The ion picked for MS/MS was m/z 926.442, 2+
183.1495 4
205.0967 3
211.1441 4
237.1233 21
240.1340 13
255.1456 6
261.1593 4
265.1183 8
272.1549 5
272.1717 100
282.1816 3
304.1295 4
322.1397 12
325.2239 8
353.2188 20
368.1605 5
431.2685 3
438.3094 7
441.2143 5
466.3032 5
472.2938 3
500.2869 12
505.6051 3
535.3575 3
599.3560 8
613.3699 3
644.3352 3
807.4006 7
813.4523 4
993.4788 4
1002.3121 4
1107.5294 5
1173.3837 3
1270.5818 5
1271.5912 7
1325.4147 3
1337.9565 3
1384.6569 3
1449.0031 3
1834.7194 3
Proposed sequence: TYGFLYNWYAVSDPR [very high]
PTMs: none | Elemental formula: C89H118N20O24 | Matched intensity: 58% | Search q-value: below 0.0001 | Source protein: Fibrobacter succinogenes major paralogous domain-containing protein (CT0060, Q8KGA8) | Position in protein: 97-111 | Species: Chlorobaculum tepidum | Neutral mass: 1850.869 Da
Annotated peaks:
mz,ion
272.1717,y2
237.1233,a2
322.1397,b3
265.1183,b2
807.4006,y7
1271.5912,y10 isotope
255.1456,y2-NH3
1270.5818,y10
1107.5294,y9
368.1605,internal-YGF
993.4788,y8
261.1593,internal-FL
304.1295,b3-H2O
644.3352,y6
205.0967,internal-GF

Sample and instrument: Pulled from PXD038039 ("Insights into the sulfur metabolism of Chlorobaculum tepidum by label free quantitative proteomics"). Organism(s): Chlorobaculum tepidum TLS. Experimental condition: material: whole cell lysate; time: 20 hours post incubation. Protease: trypsin. Spectra were acquired by HCD fragmentation.